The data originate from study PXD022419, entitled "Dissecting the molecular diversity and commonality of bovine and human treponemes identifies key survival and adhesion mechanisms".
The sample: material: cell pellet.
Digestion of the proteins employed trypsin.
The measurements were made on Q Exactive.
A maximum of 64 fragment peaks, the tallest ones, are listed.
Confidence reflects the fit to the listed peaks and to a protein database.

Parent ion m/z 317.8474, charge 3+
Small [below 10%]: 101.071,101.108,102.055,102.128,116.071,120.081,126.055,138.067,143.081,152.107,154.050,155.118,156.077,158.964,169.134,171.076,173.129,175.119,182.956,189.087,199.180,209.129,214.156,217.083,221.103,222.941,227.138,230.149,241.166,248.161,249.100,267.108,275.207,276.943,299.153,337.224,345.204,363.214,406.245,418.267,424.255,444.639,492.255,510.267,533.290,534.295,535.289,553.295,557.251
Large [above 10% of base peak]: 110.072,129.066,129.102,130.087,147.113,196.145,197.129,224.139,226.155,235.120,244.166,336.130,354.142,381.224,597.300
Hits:
* QIISEHPK (99%)
Monoisotopic mass: 950.5185 Da | Precursor mass error: +1.9 ppm | Share of listed intensity explained: 67% | Bonds covered: 5 of 7 | Source protein: Phenylalanine--tRNA ligase beta subunit (pheT, A0A0B7GSH2) | Position in protein: 212-219 | Stretches of unproven order: Q1-I3
Marked peaks:
ion	m/z
imm. H	110.07
y2	244.17
y5	597.30
internal-SEH	354.14
y1-H2O	129.10
b2-H2O	224.14
y1	147.11
internal-SEH-H2O	336.13
y1-NH3	130.09
y3	381.22
y2-H2O	226.16
internal-HP	235.12
internal-EH	267.11
internal-SE-CO	189.09
b3-H2O	337.22
y3-H2O	363.21
a2	214.16
imm. E	102.06
internal-EH-H2O	249.10
y4	510.27
b4-H2O	424.26
y5++	299.15
imm. K	101.11
a1	101.07
b5-H2O	553.30
y2-NH3	227.14
internal-SE	217.08
y4-H2O	492.26